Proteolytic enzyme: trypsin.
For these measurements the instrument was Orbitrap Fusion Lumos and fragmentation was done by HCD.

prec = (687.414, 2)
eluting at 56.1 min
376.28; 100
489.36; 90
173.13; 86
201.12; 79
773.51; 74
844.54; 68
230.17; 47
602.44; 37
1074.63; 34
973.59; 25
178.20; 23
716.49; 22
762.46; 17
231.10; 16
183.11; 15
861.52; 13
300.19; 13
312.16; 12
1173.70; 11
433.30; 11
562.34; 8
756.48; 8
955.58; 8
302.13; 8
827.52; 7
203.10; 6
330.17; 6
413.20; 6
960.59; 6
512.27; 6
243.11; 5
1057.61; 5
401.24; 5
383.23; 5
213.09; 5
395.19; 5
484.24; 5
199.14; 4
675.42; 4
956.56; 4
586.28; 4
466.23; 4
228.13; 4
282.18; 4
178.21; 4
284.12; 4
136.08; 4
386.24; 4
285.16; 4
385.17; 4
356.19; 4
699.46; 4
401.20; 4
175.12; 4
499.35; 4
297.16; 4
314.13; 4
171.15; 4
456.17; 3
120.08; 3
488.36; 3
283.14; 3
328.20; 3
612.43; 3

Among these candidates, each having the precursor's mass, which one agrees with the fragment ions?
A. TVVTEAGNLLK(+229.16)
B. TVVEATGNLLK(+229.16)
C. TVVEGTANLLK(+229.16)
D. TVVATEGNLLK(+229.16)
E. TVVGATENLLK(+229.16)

It is A, TVVTEAGNLLK(+229.16).

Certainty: high, 99%
Identified fragments:
- int VV-CO, 171.15
- a2, 173.13
- b2-H2O, 183.11
- int VV, 199.14
- b2, 201.12
- int TE-CO, 203.10
- int TE-H2O, 213.09
- int NL, 228.13
- intact tag, 230.17
- int TE, 231.10
- int AGN, 243.11
- b3-H2O, 282.18
- int TEA-H2O, 284.12
- int GNL, 285.16
- b3, 300.19
- int TEA, 302.13
- int VTE-H2O, 312.16
- int VTE, 330.17
- int AGNL, 356.19
- y1, 376.28
- b4-H2O, 383.23
- int VTEA, 401.20
- b4, 401.24
- y2, 489.36
- b5-H2O, 512.27
- y3, 602.44
- y4-NH3, 699.46
- y4, 716.49
- y5-NH3, 756.48
- y5, 773.51
- y6-NH3, 827.52
- y6, 844.54
- y7-H2O, 955.58
- y7-NH3, 956.56
- y7, 973.59
- y8-NH3, 1057.61
- y8, 1074.63
- y9, 1173.70